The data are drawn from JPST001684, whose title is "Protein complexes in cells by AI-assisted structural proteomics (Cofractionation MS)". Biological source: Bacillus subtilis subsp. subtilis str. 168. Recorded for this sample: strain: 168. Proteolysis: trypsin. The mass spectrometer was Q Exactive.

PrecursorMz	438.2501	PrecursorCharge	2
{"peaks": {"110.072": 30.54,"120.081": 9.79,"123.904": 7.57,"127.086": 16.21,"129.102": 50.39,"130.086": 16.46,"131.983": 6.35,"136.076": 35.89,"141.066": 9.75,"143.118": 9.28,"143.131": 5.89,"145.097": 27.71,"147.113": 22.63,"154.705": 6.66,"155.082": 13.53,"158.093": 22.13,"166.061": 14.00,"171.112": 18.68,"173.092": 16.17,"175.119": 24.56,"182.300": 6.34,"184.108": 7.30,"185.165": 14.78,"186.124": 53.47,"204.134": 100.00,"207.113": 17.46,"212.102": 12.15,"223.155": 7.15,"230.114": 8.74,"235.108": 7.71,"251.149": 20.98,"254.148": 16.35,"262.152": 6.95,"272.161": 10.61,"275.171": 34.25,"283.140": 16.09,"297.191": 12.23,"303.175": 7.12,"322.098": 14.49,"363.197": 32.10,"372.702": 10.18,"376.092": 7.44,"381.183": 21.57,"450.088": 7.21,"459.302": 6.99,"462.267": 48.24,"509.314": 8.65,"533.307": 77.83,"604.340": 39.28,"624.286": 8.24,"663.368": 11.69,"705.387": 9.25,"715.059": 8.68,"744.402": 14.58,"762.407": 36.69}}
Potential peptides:
#1 LGTAAVTSR (99%)
Modified residues: none; Precursor error: -1.8 ppm; Source protein: Serine hydroxymethyltransferase (glyA, P39148); Taxon: Bacillus subtilis; Precursor neutral mass: 874.486 Da; Order taken from the database: none
Peak labels: a2 (143.118) | y1-NH3 (158.093) | b2 (171.112) | y1 (175.119) | int GTA-H2O (212.102) | int GTA (230.114) | b3-H2O (254.148) | y2 (262.152) | b3 (272.161) | y3 (363.197) | y8-H2O^2+ (372.702) | y4 (462.267) | y5 (533.307) | y6 (604.340) | y7 (705.387) | y8-H2O (744.402) | y8 (762.407)